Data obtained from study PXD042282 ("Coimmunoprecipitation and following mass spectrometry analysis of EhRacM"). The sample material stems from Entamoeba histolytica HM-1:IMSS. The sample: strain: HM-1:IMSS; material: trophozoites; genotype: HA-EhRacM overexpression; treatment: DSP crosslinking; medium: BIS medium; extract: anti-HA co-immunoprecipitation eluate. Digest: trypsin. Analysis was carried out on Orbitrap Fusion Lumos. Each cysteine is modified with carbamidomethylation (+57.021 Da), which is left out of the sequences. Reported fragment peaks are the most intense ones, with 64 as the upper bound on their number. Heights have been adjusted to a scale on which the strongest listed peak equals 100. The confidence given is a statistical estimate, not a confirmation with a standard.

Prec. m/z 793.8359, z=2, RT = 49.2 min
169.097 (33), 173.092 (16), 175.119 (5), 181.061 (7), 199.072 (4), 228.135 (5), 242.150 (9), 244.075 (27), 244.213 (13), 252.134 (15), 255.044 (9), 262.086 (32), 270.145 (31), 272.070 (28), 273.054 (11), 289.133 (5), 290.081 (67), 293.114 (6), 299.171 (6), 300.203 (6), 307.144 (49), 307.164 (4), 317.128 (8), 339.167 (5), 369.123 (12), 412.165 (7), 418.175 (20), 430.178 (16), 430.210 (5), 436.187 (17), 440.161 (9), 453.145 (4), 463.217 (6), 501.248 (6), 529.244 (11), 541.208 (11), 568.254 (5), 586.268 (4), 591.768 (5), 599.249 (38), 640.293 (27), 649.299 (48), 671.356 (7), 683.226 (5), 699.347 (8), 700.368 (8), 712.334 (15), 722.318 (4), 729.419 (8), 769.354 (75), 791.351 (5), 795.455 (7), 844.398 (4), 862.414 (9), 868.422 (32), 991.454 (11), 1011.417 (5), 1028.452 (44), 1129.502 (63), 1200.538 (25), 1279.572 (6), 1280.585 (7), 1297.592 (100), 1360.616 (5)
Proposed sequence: ECPATCVGLYECK (0.99)
Modifications: only the fixed ones
Chemical formula: C65H103N17O23S3
Calculated mass: 1585.6575 Da
Mass error: -0.2 ppm
Matched intensity: 80%
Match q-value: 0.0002
Stretches of unproven order: E1-C2, C12-K13
Annotation:
169.10: internal PA
173.09: internal AT
252.13: internal PAT-18
262.09: a(2)
270.15: internal PAT
272.07: b(2)-18
289.13: y(2)-18
290.08: b(2)
293.11: internal YE
307.14: y(2)
317.13: internal CVG
369.12: b(3)-18
418.18: y(3)-18
430.18: internal CPAT
430.21: internal CVGL
436.19: y(3)
440.16: b(4)-18
453.15: internal YEC
463.22: internal GLYE
529.24: internal PATCV
541.21: b(5)-18
586.27: internal PATCVG
591.77: y(10)-18^2
599.25: y(4)
640.29: y(11)-18^2
649.30: y(11)^2
712.33: y(5)
769.35: y(6)
868.42: y(7)
1028.45: y(8)
1129.50: y(9)
1200.54: y(10)
1279.57: y(11)-18
1280.59: y(11)-18 iso1
1297.59: y(11)